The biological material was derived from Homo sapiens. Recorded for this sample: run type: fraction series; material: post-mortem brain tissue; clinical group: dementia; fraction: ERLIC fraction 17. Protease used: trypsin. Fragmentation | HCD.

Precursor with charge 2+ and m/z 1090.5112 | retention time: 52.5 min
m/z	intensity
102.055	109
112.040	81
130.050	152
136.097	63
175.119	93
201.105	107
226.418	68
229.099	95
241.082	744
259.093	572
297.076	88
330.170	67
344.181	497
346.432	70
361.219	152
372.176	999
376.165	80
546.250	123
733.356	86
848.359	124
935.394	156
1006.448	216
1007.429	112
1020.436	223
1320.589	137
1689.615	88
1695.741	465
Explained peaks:
175.119  y1
361.219  y3
733.356  y6
848.359  y7
935.394  y8
1006.448  y9
1320.589  y12
1695.741  y15
130.050  b1
259.093  b2
372.176  b3
241.082  b2-18
102.055  a1
344.181  a3
201.105  internal PM-28
229.099  internal PM
376.165  internal PMF
Suggested sequence: [+42.0106]-SEIIPMFSNLASDEQDSVR
Match probability: 99%
Close rivals: none close
Chemical formula: C92H146N24O35S; Calculated monoisotopic mass: 2179.0103 Da; Precursor mass error: -1.1 ppm; Protein match: Serine/threonine-protein phosphatase 2A 65 kDa regulatory subunit A alpha isoform (PPP2R1A, P30153); Observed mass: 2179.008 Da